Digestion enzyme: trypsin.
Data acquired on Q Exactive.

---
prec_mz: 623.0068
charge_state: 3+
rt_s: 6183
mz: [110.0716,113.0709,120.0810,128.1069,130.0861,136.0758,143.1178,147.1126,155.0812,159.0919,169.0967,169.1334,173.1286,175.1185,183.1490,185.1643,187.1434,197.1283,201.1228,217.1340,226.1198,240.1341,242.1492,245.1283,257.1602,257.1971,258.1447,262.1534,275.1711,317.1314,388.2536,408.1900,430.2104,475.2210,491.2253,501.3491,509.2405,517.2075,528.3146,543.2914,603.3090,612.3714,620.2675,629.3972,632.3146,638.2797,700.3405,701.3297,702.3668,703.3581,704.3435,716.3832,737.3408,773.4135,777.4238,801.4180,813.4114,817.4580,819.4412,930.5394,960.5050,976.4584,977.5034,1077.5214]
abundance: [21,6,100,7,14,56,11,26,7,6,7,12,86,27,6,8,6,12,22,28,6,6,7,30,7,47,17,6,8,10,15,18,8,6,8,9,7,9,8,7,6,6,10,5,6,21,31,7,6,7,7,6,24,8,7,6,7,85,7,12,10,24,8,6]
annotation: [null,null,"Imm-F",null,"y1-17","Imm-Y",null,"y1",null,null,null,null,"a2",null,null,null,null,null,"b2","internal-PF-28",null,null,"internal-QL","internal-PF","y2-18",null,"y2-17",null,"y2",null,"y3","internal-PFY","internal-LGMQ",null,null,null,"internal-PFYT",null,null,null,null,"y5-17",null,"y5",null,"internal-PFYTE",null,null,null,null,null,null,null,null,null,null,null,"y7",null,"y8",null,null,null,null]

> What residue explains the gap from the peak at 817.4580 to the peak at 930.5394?
A residue mass of 113.0841, that of leucine or isoleucine (L/I), matches the observed gap of 113.0814.

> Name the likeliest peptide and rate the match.
SLPFYTEVLGMQLLQK
P(correct): 99%

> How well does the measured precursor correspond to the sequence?
The expected m/z is 623.0060, making the error +1.3 ppm.